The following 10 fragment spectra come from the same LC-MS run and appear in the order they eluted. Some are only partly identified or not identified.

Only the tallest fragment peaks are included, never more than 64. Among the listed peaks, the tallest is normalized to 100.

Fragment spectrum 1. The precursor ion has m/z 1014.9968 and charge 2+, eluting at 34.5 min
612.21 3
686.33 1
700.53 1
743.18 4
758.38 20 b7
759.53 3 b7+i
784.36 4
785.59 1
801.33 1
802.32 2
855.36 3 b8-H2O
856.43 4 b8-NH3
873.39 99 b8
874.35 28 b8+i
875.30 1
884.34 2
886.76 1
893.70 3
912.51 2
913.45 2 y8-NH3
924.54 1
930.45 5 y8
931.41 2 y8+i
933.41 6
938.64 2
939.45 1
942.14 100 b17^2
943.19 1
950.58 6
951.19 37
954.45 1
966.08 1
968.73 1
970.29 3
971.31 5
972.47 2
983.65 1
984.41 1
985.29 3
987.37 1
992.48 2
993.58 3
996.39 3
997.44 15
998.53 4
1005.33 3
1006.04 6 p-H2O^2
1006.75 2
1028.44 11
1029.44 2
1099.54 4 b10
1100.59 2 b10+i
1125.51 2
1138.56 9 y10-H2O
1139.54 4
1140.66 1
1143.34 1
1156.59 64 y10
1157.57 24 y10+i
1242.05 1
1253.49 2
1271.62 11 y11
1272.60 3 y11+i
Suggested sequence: ALSTRNDDPEAASRPWDK (prob. 0.90)
Species: Acidithiobacillus caldus

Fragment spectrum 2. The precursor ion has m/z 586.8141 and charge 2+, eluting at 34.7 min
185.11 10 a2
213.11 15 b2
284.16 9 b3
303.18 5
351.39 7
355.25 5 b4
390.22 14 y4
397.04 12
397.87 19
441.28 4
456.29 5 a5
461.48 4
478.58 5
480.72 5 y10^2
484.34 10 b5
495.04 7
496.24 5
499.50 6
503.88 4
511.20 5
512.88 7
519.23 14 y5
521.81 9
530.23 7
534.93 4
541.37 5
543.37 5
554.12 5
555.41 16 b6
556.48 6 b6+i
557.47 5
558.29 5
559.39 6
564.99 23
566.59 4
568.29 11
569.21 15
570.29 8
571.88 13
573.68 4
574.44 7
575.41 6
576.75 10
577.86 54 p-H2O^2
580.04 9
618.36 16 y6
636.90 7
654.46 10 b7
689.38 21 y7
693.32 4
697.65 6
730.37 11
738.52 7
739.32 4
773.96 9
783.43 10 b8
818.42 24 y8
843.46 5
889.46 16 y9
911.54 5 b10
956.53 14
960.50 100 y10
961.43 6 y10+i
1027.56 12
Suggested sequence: IVAAEAVEGADK (prob. 0.99)

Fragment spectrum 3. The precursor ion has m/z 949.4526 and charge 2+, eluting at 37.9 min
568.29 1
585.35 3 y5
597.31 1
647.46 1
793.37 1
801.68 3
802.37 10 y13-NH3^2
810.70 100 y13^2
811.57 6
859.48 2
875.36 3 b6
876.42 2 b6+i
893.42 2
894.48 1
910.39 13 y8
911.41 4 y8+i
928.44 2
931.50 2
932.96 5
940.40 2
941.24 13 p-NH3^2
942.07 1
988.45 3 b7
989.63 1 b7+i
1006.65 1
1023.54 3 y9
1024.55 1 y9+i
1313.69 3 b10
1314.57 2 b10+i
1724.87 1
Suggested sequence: YDYYNRLPNNPAQNR (prob. 0.90)
Species: Acidithiobacillus caldus

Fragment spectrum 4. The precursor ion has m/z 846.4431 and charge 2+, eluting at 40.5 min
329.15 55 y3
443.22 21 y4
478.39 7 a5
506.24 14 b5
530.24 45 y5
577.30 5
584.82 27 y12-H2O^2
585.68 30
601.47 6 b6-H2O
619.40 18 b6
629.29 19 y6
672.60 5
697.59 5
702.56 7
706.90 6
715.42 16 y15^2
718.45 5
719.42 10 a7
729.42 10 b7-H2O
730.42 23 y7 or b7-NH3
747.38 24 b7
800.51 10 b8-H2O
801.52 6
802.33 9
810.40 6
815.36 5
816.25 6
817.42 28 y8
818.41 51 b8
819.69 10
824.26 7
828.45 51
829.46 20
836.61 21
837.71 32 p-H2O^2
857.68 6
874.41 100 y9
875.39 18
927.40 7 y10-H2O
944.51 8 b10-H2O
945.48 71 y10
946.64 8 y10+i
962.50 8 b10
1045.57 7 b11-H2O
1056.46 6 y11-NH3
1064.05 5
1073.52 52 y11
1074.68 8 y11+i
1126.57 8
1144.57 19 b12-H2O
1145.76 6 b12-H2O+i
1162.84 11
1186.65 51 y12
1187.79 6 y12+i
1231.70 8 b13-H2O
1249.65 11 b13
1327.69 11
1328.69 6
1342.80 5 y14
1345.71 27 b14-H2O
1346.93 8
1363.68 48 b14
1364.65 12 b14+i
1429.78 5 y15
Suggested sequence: VYSGVLQAGSTVSNPGR (prob. 0.99)
Species: Acidithiobacillus caldus

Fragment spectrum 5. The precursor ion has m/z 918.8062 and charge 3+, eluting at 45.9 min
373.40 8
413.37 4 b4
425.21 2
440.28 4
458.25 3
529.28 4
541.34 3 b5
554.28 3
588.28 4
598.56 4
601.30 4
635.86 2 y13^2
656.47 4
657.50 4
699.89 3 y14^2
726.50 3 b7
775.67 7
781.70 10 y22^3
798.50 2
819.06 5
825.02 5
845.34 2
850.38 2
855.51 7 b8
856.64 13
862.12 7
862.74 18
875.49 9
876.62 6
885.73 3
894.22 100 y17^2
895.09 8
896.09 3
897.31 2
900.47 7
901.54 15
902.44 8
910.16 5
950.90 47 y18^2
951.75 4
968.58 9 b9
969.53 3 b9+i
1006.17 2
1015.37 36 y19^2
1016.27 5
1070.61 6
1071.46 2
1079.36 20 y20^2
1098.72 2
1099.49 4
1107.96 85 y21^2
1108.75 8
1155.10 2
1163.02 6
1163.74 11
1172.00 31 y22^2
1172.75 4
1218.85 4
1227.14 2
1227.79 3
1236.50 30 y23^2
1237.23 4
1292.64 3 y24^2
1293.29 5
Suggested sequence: AVIEQGQEIPYQQATSSGATSVSFKK (prob. 0.90)
Species: Acidithiobacillus caldus

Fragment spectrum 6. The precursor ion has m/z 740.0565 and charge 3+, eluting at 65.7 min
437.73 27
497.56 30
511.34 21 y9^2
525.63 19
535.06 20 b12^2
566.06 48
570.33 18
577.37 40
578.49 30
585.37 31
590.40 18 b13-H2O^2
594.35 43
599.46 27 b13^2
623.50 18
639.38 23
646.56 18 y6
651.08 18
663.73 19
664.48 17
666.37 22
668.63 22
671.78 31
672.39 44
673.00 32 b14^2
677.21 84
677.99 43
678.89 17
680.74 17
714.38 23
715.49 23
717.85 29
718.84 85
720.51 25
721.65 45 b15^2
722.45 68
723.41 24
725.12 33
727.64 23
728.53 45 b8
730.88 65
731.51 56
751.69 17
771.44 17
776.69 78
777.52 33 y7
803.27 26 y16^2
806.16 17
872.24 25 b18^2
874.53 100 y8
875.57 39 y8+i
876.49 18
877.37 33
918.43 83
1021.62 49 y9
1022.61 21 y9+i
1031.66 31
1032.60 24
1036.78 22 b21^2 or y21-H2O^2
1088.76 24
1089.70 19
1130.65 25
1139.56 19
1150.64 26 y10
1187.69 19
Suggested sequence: KTPESAGGIGAVEFPMVADLTK (prob. 0.90)
Species: Acidithiobacillus caldus

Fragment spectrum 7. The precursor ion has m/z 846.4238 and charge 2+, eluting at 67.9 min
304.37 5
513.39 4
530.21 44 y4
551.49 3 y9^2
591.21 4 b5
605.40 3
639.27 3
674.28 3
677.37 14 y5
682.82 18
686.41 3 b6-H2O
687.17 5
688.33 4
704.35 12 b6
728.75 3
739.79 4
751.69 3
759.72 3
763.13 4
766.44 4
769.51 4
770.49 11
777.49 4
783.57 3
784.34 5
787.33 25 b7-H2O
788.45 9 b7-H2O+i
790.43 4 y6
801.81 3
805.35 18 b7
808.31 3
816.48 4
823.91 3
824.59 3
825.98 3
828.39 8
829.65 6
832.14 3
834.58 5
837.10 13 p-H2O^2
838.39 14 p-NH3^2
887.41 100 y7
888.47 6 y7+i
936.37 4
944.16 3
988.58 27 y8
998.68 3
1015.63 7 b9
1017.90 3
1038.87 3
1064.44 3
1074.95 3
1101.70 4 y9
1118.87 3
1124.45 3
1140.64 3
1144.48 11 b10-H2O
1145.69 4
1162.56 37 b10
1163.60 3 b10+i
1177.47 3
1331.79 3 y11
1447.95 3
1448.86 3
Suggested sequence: VNFDDLTPLFPEER (prob. 0.99)
Species: Acidithiobacillus caldus

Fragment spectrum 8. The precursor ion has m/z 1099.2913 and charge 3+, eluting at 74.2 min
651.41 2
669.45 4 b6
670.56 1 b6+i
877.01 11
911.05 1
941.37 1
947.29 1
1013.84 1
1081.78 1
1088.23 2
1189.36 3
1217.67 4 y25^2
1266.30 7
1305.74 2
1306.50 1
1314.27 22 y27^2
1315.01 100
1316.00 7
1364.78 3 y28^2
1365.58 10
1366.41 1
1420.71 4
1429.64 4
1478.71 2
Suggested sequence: LQVVQTPPGPPVLAPVVAEVYGPSAAVRDAVAK (prob. 0.60); alternatively other (prob. 0.40)

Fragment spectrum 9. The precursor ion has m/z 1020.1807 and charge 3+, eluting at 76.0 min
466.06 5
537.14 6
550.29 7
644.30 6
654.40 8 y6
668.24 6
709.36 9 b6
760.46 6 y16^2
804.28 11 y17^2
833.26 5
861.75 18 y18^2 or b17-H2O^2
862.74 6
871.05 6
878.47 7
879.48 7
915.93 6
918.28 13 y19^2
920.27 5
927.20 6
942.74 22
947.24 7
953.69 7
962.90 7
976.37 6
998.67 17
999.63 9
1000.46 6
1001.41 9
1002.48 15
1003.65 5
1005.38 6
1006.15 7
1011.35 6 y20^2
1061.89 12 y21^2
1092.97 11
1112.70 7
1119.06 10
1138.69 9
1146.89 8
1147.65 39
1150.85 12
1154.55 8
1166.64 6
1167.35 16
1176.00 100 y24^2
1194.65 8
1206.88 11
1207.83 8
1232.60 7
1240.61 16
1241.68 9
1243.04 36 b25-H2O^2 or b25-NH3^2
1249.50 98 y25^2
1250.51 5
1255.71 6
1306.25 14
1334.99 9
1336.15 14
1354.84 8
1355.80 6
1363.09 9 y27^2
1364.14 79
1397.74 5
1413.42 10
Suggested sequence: AYVDLFGGNTWLDSGSGLGGNDHAPVLGLR (prob. 0.90)
Species: Acidithiobacillus caldus

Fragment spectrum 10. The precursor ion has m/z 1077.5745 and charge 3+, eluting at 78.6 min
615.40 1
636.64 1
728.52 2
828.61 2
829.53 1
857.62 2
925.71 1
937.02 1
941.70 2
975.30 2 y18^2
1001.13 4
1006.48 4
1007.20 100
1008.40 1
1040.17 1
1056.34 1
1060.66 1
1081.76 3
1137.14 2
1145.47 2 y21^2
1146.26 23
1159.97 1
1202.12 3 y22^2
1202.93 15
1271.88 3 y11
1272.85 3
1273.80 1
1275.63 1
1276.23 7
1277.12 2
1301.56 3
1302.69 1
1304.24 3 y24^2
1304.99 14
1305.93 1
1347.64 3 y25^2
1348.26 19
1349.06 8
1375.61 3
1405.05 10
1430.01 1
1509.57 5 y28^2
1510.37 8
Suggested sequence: NVPLISGFIEPDVFAMAGTPAEIYNPALKR (prob. 0.90)
Species: Acidithiobacillus caldus

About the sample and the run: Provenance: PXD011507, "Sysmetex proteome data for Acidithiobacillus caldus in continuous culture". The sample was obtained from Acidithiobacillus caldus. Sample details: strain: DSM 8584; genome: GCF_000175575.2; setting: axenic continuous culture, 38 °C; medium: Mackintosh basal salt medium with 5 mM potassium tetrathionate, pH 2.0. The proteins were cleaved with trypsin. The peptide ions were fragmented by CID; the mass spectrometer was LTQ Orbitrap Elite. Fragment masses are of low resolution, good to about 0.5 m/z.